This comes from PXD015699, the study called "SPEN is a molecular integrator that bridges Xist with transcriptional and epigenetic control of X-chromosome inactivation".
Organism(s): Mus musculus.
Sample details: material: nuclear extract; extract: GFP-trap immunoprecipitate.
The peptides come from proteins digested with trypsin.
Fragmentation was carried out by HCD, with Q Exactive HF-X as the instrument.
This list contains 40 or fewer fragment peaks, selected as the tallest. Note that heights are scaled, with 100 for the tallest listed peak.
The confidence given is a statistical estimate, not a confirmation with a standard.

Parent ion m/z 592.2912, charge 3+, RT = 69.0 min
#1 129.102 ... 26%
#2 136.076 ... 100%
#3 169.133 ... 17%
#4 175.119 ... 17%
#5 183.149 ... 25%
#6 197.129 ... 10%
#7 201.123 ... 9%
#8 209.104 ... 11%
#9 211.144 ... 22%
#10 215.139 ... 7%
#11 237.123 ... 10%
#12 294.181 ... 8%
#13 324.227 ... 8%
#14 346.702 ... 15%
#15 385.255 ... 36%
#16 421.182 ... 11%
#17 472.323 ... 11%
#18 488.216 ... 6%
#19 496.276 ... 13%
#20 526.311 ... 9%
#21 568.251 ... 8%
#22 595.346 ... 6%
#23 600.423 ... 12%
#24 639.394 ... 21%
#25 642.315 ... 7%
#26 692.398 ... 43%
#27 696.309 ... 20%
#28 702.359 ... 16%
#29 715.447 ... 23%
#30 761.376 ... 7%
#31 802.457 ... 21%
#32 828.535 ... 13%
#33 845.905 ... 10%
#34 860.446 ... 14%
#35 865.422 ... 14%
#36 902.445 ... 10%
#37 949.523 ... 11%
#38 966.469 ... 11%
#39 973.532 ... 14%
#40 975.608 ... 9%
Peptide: HAPDFQITYCVDPLR
Estimated confidence: 99%
Elemental formula: C80H119N21O23S
Monoisotopic mass: 1773.8508 Da
Protein match: L-threonine 3-dehydrogenase, mitochondrial (Tdh, Q8K3F7)
Location: 310-324
Organism: Mus musculus
Measured neutral mass: 1773.852 Da
Residues whose order the peaks leave open: H1-A2, P3-D4, C10-D12, P13-L14
Fragment annotation: 136.076 (Imm-Y) | 385.255 (y3) | 696.309 (b6) | 175.119 (y1) | 702.359 (y6) | 865.422 (y7) | 966.469 (y8) | 209.104 (b2) | 421.182 (b4) | 568.251 (b5) | 488.216 (PDFQ internal)
Probable second peptide in the scan: QRAVALYFIDKLALR [z=3] - 472.323 (y4) | 526.311 (b5) | 639.394 (b6) | 715.447 (y6) | 802.457 (b7) | 949.523 (b8)